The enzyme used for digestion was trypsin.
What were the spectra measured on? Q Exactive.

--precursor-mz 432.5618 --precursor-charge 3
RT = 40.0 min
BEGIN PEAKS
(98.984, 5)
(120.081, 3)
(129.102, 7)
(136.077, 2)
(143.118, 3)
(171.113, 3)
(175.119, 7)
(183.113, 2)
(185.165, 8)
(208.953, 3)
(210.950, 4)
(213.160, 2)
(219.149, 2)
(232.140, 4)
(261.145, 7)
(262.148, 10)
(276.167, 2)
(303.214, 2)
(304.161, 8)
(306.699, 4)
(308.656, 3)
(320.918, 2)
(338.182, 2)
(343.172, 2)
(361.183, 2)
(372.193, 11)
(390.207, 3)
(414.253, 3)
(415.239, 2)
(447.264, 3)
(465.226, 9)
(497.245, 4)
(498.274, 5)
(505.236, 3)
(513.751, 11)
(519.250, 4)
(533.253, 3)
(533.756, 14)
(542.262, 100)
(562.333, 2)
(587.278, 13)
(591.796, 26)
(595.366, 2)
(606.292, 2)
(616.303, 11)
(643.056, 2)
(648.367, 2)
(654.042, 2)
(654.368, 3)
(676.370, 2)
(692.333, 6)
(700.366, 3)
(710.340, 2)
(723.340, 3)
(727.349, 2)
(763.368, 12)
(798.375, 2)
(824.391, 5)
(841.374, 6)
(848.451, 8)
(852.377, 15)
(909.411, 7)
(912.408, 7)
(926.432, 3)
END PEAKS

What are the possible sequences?
LVGPADRPEEGR, almost certain, 99%

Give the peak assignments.
542.262,y10(2+)
591.796,y11(2+)
587.278,y5
372.193,y6(2+)
513.751,y9(2+)
465.226,y8(2+)
185.165,a2
912.408,y8-NH3
175.119,y1
841.374,y7-NH3
232.140,y2
505.236,y9-NH3(2+)
533.253,y10-H2O(2+)
361.183,y3
343.172,y3-H2O
213.160,b2

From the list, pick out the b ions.
b2.

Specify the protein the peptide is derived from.
Lysyl oxidase homolog 4 (Loxl4, Q6NV59), residues 35 to 46.

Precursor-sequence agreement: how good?
Theoretical m/z 432.5616; mass error +0.5 ppm.

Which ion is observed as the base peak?
Ion: y10(2+). m/z: 542.262. Corresponds to the last 10 residues (GPADRPEEGR), charge 2+.